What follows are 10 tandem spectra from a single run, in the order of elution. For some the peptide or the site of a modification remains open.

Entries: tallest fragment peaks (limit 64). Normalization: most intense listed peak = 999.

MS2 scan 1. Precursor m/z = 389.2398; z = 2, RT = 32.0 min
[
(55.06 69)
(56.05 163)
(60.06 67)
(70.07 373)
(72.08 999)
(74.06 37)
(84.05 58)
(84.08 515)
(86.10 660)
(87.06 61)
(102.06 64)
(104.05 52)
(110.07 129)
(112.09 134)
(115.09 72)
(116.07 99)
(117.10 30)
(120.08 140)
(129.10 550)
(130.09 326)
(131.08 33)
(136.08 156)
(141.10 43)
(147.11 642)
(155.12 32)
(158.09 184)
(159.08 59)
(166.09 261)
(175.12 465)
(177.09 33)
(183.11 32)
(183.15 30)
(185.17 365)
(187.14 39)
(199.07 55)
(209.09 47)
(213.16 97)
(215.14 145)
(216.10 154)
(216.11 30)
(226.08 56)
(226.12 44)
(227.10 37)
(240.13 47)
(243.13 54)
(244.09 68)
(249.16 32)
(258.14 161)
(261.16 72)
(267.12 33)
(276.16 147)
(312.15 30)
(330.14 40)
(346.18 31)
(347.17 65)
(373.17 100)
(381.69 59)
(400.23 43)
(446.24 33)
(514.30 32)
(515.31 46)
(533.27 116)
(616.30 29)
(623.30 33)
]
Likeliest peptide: no confident match
Observed mass: 776.465 Da

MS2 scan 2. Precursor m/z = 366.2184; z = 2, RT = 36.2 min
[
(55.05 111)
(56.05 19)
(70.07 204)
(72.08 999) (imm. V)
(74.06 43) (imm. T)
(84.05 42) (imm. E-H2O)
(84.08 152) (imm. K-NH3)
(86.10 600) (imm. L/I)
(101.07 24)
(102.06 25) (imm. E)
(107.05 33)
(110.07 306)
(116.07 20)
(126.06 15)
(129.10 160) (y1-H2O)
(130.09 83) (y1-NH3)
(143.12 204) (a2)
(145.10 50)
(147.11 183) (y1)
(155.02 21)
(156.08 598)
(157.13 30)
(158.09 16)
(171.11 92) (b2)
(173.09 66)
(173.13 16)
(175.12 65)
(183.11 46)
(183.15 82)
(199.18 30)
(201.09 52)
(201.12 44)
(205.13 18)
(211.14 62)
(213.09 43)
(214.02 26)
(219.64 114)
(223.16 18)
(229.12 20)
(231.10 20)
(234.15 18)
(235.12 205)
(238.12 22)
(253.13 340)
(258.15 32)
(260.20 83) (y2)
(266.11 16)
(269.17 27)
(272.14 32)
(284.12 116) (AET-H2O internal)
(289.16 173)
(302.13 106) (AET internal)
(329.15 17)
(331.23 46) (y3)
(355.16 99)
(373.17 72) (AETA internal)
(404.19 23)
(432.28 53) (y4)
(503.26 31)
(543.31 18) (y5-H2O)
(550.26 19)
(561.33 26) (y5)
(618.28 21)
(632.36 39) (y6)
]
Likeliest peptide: VAETAIK (95%)
Observed mass: 730.422 Da

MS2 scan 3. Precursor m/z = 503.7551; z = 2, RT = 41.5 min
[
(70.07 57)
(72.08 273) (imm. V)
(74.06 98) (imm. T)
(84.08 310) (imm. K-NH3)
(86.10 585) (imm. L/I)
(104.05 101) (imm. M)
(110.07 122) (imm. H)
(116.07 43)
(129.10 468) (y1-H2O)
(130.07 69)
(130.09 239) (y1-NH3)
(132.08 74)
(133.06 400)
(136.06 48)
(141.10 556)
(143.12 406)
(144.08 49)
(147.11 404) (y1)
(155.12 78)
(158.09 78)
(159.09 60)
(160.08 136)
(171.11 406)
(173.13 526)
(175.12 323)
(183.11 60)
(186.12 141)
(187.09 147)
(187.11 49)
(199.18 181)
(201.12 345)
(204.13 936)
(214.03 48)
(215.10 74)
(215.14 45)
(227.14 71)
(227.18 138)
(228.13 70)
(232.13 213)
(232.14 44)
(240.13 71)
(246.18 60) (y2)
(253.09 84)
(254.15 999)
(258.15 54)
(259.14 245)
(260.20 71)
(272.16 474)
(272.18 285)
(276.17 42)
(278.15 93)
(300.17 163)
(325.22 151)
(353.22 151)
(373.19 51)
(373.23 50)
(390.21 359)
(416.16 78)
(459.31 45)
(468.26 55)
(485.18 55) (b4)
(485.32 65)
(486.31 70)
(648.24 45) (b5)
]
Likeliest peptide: MTHDYIVK (60%)
Observed mass: 1005.496 Da

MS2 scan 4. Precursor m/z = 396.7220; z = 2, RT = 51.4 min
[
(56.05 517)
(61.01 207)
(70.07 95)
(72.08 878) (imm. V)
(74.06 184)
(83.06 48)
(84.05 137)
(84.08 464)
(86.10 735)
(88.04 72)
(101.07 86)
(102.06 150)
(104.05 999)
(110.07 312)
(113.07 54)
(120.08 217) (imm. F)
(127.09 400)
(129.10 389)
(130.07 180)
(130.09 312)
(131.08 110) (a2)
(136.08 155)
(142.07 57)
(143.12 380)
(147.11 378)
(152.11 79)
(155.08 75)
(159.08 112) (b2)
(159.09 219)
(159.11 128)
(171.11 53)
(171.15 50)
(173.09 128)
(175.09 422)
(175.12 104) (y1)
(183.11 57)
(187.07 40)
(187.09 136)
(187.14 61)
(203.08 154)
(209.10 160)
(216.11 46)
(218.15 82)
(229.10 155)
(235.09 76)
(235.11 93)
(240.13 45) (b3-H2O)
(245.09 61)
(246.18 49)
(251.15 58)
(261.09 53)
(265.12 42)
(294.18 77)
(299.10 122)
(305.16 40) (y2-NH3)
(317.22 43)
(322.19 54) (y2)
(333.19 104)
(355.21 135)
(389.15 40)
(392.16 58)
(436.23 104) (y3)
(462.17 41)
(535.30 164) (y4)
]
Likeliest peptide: ASVVNFR (70%)
Observed mass: 791.429 Da

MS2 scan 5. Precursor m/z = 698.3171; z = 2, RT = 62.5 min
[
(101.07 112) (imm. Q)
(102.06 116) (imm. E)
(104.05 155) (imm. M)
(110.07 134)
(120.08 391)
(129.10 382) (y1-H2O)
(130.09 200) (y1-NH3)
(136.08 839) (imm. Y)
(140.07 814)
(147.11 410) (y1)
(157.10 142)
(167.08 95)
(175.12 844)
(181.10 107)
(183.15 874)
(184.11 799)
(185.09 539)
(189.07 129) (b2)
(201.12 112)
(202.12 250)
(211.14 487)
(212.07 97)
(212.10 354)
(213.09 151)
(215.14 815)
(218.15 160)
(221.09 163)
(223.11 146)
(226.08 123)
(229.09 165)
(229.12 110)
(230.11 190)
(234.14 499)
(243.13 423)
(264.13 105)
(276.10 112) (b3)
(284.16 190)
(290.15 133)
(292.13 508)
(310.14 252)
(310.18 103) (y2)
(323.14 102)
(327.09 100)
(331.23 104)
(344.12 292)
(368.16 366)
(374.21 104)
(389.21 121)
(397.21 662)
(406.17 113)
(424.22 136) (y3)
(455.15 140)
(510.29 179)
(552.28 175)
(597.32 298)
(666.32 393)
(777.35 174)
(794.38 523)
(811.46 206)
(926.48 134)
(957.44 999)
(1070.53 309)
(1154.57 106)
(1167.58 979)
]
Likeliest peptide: MGSYQYEINYK (65%)
Observed mass: 1394.620 Da
Probably mixed in: QTPLYQNYVDR [z=2] - 175.12 (y1) | 230.11 (b2) | 290.15 (y2) | 389.21 (y3) | 552.28 (y4) | 666.32 (y5) | 794.38 (y6) | 957.44 (y7) | 1070.53 (y8) | 1167.58 (y9)

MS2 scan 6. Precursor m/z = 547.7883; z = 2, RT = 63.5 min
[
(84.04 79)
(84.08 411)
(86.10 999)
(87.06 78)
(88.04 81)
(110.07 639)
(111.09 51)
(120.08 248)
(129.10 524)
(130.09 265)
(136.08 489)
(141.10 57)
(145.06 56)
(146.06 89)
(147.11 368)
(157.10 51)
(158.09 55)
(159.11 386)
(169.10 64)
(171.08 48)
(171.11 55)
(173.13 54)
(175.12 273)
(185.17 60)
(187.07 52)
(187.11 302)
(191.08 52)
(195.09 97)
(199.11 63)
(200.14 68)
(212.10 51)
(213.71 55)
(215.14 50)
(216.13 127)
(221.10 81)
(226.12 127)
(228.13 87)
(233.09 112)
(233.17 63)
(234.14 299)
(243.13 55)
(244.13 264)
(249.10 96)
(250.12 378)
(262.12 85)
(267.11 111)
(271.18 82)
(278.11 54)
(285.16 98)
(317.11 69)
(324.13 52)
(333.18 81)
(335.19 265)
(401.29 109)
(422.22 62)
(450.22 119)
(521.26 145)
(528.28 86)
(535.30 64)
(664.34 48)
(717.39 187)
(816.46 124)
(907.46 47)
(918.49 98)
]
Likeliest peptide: unidentified
Observed mass: 1093.562 Da
Seems to contain ions of: VSGVIEHGLNIADTSK [z=3] - 147.11 (y1) | 187.11 (b2) | 234.14 (y2) | 244.13 (b3) | 335.19 (y3) | 450.22 (y4) | 521.26 (y5) | 918.49 (y9)

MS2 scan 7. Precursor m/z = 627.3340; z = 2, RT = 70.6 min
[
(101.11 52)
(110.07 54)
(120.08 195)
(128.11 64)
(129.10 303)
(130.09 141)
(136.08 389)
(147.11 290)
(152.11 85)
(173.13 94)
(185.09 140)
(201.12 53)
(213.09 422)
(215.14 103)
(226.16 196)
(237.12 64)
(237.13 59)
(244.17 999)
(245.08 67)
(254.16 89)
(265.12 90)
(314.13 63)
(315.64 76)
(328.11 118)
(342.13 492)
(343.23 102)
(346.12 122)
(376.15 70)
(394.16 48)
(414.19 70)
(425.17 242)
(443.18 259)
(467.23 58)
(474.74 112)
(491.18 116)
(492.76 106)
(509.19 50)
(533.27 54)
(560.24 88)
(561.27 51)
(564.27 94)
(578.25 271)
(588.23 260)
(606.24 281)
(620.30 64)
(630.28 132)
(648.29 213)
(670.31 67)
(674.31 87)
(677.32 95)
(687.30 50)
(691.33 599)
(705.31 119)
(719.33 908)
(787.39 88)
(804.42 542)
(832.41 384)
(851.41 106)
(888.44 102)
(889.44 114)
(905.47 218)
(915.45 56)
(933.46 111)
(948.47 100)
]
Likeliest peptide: no confident match
Observed mass: 1252.653 Da

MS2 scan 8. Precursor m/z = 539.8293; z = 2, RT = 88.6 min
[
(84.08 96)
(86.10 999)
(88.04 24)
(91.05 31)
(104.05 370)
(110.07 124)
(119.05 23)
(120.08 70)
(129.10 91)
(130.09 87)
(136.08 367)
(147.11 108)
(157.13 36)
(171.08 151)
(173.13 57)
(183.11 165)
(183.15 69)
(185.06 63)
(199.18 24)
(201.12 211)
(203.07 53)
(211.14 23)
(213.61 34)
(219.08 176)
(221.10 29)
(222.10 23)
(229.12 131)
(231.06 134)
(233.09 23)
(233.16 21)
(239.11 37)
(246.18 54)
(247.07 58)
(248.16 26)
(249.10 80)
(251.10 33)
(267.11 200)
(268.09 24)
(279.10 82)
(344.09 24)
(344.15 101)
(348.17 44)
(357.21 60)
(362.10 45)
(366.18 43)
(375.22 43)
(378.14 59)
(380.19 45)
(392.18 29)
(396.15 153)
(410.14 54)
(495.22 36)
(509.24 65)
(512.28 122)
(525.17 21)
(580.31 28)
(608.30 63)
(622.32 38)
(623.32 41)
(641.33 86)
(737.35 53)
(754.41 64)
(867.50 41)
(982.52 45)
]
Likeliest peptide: no confident match
Observed mass: 1077.644 Da
Seems to contain ions of: LDDMYDLIEHEVK [z=3] - 147.11 (y1) | 229.12 (b2) | 246.18 (y2) | 344.15 (b3) | 375.22 (y3) | 512.28 (y4) | 641.33 (y5) | 754.41 (y6) | 867.50 (y7) | 982.52 (y8)

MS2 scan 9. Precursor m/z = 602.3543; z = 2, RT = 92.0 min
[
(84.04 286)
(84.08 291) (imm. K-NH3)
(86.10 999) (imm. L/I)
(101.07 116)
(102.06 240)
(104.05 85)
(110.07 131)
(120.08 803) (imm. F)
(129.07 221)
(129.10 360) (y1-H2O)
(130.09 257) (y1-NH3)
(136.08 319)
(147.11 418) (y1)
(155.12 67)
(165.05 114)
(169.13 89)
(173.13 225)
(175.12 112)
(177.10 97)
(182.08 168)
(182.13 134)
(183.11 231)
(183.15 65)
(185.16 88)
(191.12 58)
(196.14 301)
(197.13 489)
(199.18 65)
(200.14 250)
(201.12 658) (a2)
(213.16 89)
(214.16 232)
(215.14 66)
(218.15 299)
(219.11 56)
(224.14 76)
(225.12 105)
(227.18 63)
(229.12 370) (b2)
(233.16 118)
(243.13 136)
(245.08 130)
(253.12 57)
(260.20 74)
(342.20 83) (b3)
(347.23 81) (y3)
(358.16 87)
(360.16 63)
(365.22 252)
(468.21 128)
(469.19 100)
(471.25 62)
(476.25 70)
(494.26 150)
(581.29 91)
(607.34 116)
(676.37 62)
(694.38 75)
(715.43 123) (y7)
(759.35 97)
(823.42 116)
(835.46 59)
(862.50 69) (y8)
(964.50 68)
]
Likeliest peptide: DILFGPTITVK (70%)
Observed mass: 1202.694 Da
Probably mixed in: QIEDLLEFAK [z=2] - 218.15 (y2) | 365.22 (y3) | 494.26 (y4) | 607.34 (y5) | 835.46 (y7) | 964.50 (y8)

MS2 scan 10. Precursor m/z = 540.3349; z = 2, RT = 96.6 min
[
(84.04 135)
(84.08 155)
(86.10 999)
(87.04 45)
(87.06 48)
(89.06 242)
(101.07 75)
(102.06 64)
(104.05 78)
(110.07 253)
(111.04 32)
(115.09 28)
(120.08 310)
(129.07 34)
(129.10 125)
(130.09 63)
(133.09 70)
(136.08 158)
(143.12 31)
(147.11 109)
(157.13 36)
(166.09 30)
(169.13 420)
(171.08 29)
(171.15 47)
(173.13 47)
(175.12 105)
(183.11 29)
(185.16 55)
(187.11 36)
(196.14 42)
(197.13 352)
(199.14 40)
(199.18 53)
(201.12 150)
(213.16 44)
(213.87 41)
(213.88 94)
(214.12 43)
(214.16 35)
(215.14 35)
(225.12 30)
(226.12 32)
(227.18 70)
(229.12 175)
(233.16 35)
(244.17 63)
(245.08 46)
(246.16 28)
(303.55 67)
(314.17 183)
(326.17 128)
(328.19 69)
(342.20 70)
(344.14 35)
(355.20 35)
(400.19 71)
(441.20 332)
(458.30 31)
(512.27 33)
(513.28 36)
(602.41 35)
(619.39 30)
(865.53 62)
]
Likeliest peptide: none found
Observed mass: 1078.655 Da

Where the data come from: Organism: Staphylococcus aureus. The digestion used trypsin. Mass spectrometer: Q Exactive HF.